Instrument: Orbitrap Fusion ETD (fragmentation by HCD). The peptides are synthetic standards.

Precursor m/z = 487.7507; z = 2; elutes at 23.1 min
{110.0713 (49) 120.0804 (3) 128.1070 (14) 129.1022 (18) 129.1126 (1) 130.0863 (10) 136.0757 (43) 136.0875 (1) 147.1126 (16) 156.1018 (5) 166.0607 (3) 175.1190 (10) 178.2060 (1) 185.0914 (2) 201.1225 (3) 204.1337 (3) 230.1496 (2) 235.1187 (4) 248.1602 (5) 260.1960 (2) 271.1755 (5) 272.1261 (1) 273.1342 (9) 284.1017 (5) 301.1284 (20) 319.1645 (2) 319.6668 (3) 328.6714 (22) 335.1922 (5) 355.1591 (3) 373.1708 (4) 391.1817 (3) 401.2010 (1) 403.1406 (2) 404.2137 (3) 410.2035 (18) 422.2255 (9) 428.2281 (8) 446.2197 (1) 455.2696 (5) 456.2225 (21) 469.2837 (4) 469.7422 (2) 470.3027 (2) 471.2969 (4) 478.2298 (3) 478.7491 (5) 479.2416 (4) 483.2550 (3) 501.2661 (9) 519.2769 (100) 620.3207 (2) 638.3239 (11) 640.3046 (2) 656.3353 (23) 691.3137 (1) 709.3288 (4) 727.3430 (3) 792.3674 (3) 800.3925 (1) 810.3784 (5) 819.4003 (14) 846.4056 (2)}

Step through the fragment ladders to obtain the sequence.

The precursor ion at m/z 487.7507 carries charge 2+, so its neutral mass is 973.487 Da.

y ladder (C-terminus first), start = water + proton (19.018):
y1 147.1126: +128.0948 = K
y2 248.1602: +101.0476 = T
y3 335.1922: +87.0320 = S
y4 422.2255: +87.0333 = S
y5 519.2769: +97.0514 = P
y6 656.3353: +137.0584 = H
y7 819.4003: +163.0650 = Y
The gap from the last y ion to the whole peptide (MH+) is 155.09, which corresponds to L/I with the terminal +42.01

b series, N-terminal end first, starting from the mass of a proton (1.007):
b1 156.1018: +155.0945 = L/I with the terminal +42.01
b2 319.1645: +163.0627 = Y
b3 456.2225: +137.0580 = H
b5 640.3046: +184.0821 = possibly P + S
b6 727.3430: +87.0384 = S
From the last b ion to the whole peptide (MH+ - H2O): 229.14 = possibly K + T

The peptide assignment is (+42.01)-LYHPSSTK, for which the calculated mass is 973.487 Da. These steps cannot tell L from I.

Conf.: 90%
Peak identities: immonium H at 110.0713, a1 at 128.1070, y1-H2O at 129.1022, y1-NH3 at 130.0863, immonium Y at 136.0757, y1 at 147.1126, b1 at 156.1018, internal PS at 185.0914, y2-H2O at 230.1496, internal HP at 235.1187, y2 at 248.1602, internal PSS at 272.1261, internal YH-CO at 273.1342, internal YH at 301.1284, b2 at 319.1645, y6-H2O++ at 319.6668, y6++ at 328.6714, y3 at 335.1922, internal PSST at 373.1708, y7-H2O++ at 401.2010, y4-H2O at 404.2137, y7++ at 410.2035, y4 at 422.2255, a3 at 428.2281, b3 at 456.2225, p-H2O++ at 478.7491, p-NH3++ at 479.2416, y5-H2O at 501.2661, y5 at 519.2769, y6-H2O at 638.3239, b5 at 640.3046, y6 at 656.3353, b6-H2O at 709.3288, b6 at 727.3430, b7-H2O at 810.3784, y7 at 819.4003